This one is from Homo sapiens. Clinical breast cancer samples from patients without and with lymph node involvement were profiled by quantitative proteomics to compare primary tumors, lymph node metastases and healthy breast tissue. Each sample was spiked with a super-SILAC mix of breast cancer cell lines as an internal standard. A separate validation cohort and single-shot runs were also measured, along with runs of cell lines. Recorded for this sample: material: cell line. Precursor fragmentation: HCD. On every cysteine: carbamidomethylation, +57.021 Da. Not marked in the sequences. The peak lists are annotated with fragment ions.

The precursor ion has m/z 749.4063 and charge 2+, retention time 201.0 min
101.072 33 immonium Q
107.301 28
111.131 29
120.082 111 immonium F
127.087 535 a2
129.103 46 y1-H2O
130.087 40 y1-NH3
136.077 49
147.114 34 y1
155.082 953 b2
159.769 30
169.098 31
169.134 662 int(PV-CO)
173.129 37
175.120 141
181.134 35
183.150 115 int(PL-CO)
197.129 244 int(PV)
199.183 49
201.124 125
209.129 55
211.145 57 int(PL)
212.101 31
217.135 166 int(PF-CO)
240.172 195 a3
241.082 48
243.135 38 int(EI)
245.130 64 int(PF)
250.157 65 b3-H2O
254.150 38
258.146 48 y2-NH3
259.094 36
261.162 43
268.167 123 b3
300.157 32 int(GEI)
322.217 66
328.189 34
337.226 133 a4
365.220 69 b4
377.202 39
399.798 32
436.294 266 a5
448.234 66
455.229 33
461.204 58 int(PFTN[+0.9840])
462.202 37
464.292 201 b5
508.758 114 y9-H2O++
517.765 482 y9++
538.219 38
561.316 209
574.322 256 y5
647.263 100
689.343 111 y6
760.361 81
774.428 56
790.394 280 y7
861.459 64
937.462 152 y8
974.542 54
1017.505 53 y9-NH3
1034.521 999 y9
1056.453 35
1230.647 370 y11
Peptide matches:
#1 GPLPVPFTN[+0.9840]GEIQK, probability 99%
Modified residues: deamidation on N9
Molecular formula: C69H108N16O21
Intensity explained: 80%
Bonds covered: 9 of 13
Stretches of unproven order: G1-P2, G10-Q13